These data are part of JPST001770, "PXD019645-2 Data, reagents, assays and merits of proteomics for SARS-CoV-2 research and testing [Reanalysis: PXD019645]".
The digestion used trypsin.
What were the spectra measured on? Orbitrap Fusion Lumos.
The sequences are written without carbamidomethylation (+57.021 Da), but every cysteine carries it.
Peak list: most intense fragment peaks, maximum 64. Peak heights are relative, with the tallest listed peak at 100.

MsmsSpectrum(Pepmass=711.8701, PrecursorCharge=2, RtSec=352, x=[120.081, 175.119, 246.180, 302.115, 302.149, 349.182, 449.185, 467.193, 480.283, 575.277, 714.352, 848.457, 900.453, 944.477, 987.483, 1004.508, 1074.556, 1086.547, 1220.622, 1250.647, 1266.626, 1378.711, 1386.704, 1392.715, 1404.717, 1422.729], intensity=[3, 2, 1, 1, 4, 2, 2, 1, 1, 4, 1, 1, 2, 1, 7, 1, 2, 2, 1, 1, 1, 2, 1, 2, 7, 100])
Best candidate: ATFVSSVRPESSR 90%
Mods: none
Matched intensity: 86%
Backbone bonds with an ion: 5 of 12
Peaks accounted for:
* 120.081 = immonium F
* 175.119 = y1
* 302.149 = b3-H2O
* 349.182 = y3
* 575.277 = y5
* 714.352 = y6-NH3
* 848.457 = b8
* 900.453 = y8-NH3
* 987.483 = y9-NH3
* 1004.508 = y9
* 1074.556 = b10
* 1086.547 = y10-NH3
* 1250.647 = y11
* 1422.729 = p